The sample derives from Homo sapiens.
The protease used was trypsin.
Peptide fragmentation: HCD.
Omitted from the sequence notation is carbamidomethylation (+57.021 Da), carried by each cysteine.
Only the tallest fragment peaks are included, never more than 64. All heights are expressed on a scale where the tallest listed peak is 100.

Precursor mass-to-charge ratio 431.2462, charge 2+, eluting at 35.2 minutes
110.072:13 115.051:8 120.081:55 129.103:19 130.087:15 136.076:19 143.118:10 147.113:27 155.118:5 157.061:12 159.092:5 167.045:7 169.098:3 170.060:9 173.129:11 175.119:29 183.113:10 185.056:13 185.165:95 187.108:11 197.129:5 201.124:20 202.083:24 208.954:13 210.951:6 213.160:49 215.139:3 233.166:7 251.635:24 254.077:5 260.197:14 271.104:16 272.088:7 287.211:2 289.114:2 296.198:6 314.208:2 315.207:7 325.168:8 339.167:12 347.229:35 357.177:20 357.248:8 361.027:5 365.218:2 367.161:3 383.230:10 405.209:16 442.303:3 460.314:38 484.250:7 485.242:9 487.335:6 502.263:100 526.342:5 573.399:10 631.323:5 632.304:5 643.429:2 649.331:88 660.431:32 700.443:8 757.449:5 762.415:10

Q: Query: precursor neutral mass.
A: It is 860.478 Da, since (m/z − 1.00728) × 2 gives that value.

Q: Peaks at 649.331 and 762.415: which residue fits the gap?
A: The gap is 113.084, which matches leucine or isoleucine (L/I), residue mass 113.084.

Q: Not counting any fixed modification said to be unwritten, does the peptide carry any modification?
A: No reportable modification.

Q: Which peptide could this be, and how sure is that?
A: VLFPTER - 98%

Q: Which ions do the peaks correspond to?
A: y4 at 502.263 | a2 at 185.165 | y5 at 649.331 | imm F at 120.081 | b2 at 213.160 | y1 at 175.119 | y4^2 at 251.635 | y3 at 405.209 | y6 at 762.415 | y5^2 at 325.168 | y4-H2O at 484.250 | y5-NH3 at 632.304 | y5-H2O at 631.323

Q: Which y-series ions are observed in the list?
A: y1, y3, y4, y5 and y6.

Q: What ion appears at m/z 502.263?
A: Ion y4 is the peak at m/z 502.263: the last 4 residues (PTER), charge 1+.

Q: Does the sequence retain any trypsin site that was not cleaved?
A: None present.

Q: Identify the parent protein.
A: Ubiquitin carboxyl-terminal hydrolase 36 (USP36, Q9P275), residues 103 to 109.